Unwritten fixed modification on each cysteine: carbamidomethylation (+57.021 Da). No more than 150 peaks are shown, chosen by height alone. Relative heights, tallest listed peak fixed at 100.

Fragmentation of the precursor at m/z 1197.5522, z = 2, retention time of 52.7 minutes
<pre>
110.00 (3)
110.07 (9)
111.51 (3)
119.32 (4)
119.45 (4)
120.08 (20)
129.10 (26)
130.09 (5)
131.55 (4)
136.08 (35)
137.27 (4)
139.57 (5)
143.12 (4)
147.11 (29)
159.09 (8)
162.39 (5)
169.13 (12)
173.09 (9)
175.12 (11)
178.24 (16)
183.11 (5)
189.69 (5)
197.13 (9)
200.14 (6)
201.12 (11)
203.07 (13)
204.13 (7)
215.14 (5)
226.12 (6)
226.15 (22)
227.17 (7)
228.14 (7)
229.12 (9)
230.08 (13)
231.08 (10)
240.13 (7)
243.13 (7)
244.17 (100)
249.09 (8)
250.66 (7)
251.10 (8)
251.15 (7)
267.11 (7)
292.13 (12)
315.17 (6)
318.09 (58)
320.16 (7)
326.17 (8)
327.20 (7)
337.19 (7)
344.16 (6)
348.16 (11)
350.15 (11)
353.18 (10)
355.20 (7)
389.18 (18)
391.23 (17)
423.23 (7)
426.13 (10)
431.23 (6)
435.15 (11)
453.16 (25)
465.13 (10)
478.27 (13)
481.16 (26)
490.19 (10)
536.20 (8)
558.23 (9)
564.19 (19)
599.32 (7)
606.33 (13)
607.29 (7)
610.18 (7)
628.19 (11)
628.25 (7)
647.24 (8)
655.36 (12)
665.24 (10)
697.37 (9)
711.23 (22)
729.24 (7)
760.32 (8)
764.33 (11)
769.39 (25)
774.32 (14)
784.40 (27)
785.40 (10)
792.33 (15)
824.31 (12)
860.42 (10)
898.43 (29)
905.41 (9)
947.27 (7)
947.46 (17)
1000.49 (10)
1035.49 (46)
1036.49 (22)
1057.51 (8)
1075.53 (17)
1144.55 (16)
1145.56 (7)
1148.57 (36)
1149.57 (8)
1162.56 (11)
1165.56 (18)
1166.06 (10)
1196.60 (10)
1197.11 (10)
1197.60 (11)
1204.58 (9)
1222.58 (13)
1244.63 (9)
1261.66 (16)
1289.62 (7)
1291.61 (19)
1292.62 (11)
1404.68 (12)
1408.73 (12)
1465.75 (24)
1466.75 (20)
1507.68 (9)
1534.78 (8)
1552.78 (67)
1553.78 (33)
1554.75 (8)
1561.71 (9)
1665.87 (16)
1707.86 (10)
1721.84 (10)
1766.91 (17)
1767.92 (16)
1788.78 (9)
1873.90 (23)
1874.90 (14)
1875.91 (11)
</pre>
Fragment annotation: imm(H) 110.07; imm(F) 120.08; y1-H2O 129.10; y1-NH3 130.09; imm(Y) 136.08; y1 147.11; int. IS-H2O 183.11; int. TI-H2O 197.13; int. IS 201.12; b2 203.07; int. TI 215.14; y2-H2O 226.15; int. IL 227.17; int. M(+15.99)T-H2O 231.08; y2 244.17; int. M(+15.99)T 249.09; int. LH 251.15; int. HE 267.11; int. YQ 292.13; b3 318.09; y3 391.23; int. DYM(+15.99) 426.13; a4 453.16; y4 478.27; b4 481.16; int. HEYQ 558.23; b5-CH4SO 564.19; y5 606.33; b5-H2O 610.18; b5 628.19; b6-CH4SO 665.24; b6-H2O 711.23; b6 729.24; y6 769.39; b7-H2O 824.31; y7 898.43; y8 1035.49; y8 isotope 1036.49; y9 1148.57; y9 isotope 1149.57; p-CH4SO++ 1165.56; p-CH4SO++ isotope 1166.06; y10-NH3 1244.63; y10 1261.66; y11 1408.73; y12 1465.75; y12 isotope 1466.75; y13-H2O 1534.78; y13 1552.78; y13 isotope 1553.78; b14-CH4SO 1561.71; y14 1665.87; y15 1766.91; y15 isotope 1767.92; b15 1788.78
Leading candidate: SDDYM(+15.99)TISGFILHEYQSFPK
P(correct): 0.99
Chemical formula: C109H156N24O35S
Precursor mass error: +0.5 ppm
Intensity explained: 58%
Cleavages seen: 18 of 19
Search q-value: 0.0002
Peptide ends: one end was not made by the enzyme
Residues the ladder does not order: S1-D2

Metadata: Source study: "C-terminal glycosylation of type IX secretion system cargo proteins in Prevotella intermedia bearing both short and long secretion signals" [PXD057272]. Species of origin: Prevotella intermedia ATCC 25611 = DSM 20706. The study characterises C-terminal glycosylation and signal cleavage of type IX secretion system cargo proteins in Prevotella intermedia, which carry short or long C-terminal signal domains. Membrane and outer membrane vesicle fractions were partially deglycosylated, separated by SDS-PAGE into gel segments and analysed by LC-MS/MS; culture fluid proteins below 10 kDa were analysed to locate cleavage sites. Experimental condition: strain: ATCC 25611; medium: brain-heart infusion and tryptic soy broth with hemin, vitamin K and cysteine; time: 24 h growth. Proteins were proteolysed with trypsin. The data come from Orbitrap Fusion Lumos.